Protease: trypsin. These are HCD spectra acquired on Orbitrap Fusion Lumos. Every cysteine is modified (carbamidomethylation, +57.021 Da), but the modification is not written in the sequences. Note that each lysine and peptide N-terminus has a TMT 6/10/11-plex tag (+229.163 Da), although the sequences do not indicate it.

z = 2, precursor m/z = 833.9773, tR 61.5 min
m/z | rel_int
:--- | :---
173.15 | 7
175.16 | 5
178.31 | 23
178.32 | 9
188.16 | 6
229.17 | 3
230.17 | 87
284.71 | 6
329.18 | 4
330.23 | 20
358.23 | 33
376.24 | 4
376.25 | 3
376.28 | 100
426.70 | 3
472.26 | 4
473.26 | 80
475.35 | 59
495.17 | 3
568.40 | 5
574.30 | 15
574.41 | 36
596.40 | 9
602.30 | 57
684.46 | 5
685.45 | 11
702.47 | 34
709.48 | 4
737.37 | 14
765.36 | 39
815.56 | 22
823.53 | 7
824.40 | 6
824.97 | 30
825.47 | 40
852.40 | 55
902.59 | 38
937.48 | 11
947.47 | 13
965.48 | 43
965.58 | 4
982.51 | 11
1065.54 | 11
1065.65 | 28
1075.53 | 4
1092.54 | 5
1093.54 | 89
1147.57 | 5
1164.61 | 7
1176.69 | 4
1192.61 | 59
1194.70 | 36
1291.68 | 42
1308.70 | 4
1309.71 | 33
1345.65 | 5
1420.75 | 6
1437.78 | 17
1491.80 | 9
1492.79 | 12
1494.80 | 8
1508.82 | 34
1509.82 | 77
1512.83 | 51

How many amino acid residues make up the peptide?
10 residues.

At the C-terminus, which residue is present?
That is lysine (K).

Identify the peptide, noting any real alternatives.
QDEYSLQVVK
Probability: 0.99
Next best: n/a

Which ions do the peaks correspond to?
230.17 (tag ion); 329.18 (int. SLQ); 330.23 (a1); 358.23 (b1); 376.28 (y1); 473.26 (b2); 475.35 (y2); 495.17 (int. DEYS); 574.30 (a3); 574.41 (y3); 602.30 (b3); 685.45 (y4-NH3); 702.47 (y4); 737.37 (a4); 765.36 (b4); 815.56 (y5); 824.40 (a5); 824.97 (prec-H2O 2+); 825.47 (prec-NH3 2+); 852.40 (b5); 902.59 (y6); 937.48 (a6); 947.47 (b6-H2O); 965.48 (b6); 1065.54 (a7); 1065.65 (y7); 1075.53 (b7-H2O); 1093.54 (b7); 1164.61 (a8); 1176.69 (y8-H2O); 1192.61 (b8); 1194.70 (y8); 1291.68 (b9); 1309.71 (y9)

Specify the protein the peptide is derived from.
(thale cress) hypothetical protein (AT9943_LOCUS17223, A0A7G2F2E7), residues 141 to 150; the same sequence is also encoded elsewhere (other genes: 4).